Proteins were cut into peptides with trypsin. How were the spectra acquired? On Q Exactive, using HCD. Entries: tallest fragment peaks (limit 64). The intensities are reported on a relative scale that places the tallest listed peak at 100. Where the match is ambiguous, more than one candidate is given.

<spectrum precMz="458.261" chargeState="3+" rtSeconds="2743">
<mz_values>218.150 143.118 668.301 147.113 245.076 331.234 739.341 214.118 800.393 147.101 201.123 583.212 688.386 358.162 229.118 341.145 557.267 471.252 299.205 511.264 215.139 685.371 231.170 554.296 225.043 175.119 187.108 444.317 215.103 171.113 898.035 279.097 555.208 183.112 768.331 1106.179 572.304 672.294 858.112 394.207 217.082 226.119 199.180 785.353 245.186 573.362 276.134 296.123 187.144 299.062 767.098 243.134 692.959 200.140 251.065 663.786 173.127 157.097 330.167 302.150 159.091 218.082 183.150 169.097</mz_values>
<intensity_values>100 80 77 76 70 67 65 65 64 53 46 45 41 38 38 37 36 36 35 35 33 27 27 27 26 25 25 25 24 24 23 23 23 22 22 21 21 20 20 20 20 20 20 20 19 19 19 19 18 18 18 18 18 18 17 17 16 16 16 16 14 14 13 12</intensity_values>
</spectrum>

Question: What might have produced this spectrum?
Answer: NDKITLDELIAK
Probability: 0.99

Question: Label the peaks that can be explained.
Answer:
147.113	y1
218.150	y2
331.234	y3
444.317	y4
573.362	y5
688.386	y6
471.252	b4
572.304	b5
200.140	y2-H2O
201.123	y2-NH3
341.145	b3-NH3
554.296	b5-H2O
330.167	internal TLD
358.162	internal LDE

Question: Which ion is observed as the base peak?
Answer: The identity of the m/z 218.150 peak is y2: the last 2 residues (AK), charge 1+.

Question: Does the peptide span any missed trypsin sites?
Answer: 1, located after K3.

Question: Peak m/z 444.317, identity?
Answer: It is y4 at m/z 444.317: the last 4 residues (LIAK), charge 1+.